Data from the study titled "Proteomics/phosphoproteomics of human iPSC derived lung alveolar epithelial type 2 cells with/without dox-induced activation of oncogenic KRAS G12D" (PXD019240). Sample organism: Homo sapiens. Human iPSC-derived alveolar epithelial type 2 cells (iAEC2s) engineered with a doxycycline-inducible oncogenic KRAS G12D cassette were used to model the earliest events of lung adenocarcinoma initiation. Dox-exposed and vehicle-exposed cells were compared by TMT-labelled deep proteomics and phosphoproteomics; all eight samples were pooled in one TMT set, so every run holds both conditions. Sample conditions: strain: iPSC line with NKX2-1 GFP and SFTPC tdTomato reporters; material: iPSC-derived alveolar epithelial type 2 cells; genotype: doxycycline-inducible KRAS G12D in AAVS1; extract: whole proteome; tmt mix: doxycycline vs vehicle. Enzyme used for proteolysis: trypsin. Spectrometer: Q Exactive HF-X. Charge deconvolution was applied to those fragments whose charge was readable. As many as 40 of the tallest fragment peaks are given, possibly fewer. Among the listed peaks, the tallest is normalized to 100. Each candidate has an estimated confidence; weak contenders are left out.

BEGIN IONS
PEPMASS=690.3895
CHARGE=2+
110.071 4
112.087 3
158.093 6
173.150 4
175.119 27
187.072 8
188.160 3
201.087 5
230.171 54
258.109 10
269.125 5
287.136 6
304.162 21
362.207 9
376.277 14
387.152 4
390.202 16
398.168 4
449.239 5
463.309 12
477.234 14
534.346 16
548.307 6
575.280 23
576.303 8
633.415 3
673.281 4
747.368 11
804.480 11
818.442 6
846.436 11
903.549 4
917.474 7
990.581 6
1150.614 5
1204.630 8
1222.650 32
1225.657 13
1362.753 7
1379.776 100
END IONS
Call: [TMT6plex]-C[Carbamidomethyl]SVNGVASK[TMT6plex] [99%]
Modified residues: a TMT 6/10/11-plex tag on the N-terminus, carbamidomethylation on C1 and a TMT 6/10/11-plex tag on K9
Theoretical neutral mass: 1378.7644 Da
Cleavages seen: 7 of 8
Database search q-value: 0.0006
Organism: Homo sapiens
Order not shown by the fragments: N4-G5
Ions assigned:
376.28  y1+
463.31  y2+
534.35  y3+
633.42  y4+
804.48  y6+
903.55  y7+
990.58  y8+
390.20  b1+
477.23  b2+
576.30  b3+
747.37  b5+
846.44  b6+
917.47  b7+
362.21  a1+
449.24  a2+
548.31  a3+
818.44  a6+
1379.78  precursor+
230.17  cleaved tag